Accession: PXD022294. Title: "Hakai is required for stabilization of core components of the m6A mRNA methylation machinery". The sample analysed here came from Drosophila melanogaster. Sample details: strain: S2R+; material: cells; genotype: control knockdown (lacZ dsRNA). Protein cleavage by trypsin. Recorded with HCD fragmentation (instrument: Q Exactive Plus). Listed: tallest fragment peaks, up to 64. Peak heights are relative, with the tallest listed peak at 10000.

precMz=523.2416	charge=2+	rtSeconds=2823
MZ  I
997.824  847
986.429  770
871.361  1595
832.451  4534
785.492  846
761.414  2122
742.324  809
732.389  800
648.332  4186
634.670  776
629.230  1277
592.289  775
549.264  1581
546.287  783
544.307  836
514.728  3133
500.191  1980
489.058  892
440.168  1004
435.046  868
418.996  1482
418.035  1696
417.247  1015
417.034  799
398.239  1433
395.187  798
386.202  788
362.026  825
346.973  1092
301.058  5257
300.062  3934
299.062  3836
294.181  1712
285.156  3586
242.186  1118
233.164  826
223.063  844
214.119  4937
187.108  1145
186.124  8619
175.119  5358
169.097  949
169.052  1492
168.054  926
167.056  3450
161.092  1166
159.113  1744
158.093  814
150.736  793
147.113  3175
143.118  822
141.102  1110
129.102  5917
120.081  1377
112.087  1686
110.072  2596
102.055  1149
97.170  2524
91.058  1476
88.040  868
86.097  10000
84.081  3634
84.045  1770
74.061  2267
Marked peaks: 175.119 is y1, 417.247 is y3, 546.287 is y4, 500.191 is b3, 629.230 is b4, 742.324 is b5, 871.361 is b6, 158.093 is y1-NH3, 514.728 is prec-NH3++, 84.045 is E-H2O immonium, 86.097 is L/I immonium, 88.040 is D immonium, 102.055 is E immonium, 112.087 is R-NH3 immonium
Interpretation: RC[+125.0477]DELER, strong
Modifications: N-ethylmaleimide on C2
Molecular formula: C41H68N14O16S
Precursor neutral mass: 1044.469 Da
Order taken from the database: R1-D3
Probably co-isolated: NVAIVGGSGSGK [z=2] - 147.113 is y1, 214.119 is b2, 285.156 is b3, 398.239 is b4, 549.264 is y7, 648.332 is y8, 761.414 is y9, 832.451 is y10